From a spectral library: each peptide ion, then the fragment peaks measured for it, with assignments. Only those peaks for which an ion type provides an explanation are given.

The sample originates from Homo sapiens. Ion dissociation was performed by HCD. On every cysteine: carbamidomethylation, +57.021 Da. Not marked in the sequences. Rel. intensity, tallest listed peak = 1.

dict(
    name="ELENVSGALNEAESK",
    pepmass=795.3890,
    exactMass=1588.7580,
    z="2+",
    peak_mz=[102.055, 129.102, 130.086, 147.113, 187.107, 215.139, 225.123, 226.082, 234.144, 243.134, 244.094, 343.160, 354.166, 372.174, 434.224, 468.208, 469.201, 486.217, 567.280, 568.269, 585.290, 677.305, 786.871, 790.394, 861.426, 918.455, 1005.484, 1104.536, 1218.577],
    intensity=[0.18, 0.20, 0.09, 0.22, 0.13, 0.29, 0.15, 0.05, 0.15, 0.20, 0.19, 0.05, 0.09, 0.10, 0.11, 0.12, 0.05, 0.10, 0.17, 0.05, 0.16, 0.18, 0.05, 0.17, 0.09, 0.41, 1.00, 0.12, 0.15],
    label=["a1", "y1-H2O", "y1-NH3", "y1", "int VS", "a2", "b2-H2O", "int EN-H2O", "y2", "b2", "int EN", "int ENV", "b3-H2O", "b3", "y4", "b4-H2O", "b4-NH3", "b4", "b5-H2O", "b5-NH3", "b5", "y6", "p-NH3(2+)", "y7", "y8", "y9", "y10", "y11", "y12"]
)
Match probability: 0.99